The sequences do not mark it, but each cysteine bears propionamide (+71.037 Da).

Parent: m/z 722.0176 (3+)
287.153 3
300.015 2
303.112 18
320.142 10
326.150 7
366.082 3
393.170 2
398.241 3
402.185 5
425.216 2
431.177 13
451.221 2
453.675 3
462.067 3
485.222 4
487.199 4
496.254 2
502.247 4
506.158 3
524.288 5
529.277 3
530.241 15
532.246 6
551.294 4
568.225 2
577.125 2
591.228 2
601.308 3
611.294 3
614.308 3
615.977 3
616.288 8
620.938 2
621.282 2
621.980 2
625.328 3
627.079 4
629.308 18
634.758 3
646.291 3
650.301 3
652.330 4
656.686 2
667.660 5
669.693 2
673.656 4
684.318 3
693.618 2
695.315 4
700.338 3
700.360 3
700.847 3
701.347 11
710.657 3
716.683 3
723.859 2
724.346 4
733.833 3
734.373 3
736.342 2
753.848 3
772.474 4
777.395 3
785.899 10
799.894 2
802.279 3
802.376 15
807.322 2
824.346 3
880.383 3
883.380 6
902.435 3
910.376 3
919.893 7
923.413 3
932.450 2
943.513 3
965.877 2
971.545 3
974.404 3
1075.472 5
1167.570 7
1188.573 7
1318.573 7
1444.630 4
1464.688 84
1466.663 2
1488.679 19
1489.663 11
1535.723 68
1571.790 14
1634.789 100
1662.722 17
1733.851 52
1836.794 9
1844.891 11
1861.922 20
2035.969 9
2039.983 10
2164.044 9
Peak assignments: 303.112 (b3); 398.241 (int QVVA); 402.185 (int CQV); 431.177 (b4); 502.247 (a5); 530.241 (b5); 611.294 (b6-H2O); 629.308 (b6); 684.318 (y12^2); 772.474 (y7); 1464.688 (y13); 1535.723 (y14); 1634.789 (y15); 1733.851 (y16); 1844.891 (y17-NH3); 1861.922 (y17); 2035.969 (y18)
Interpretation: AGCQVVAPSDMM[Oxidation]DGRVEAIK (55%) or AGCQVVAPSDM[Oxidation]MDGRVEAIK (35%)
The doubt is over which residue is modified.
Protein match: Delta-aminolevulinic acid dehydratase (ALAD, P13716)
Measured neutral mass: 2163.031 Da

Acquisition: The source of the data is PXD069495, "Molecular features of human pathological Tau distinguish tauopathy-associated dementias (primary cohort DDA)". Taxon: Homo sapiens. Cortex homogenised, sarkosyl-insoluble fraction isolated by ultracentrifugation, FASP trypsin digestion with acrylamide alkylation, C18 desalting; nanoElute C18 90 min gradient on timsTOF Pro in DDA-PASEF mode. Recorded for this sample: material: cerebral cortex; clinical group: Alzheimer disease; extract: sarkosyl-insoluble fraction. Proteins were subjected to digestion with trypsin. The instrument used was timsTOF Pro.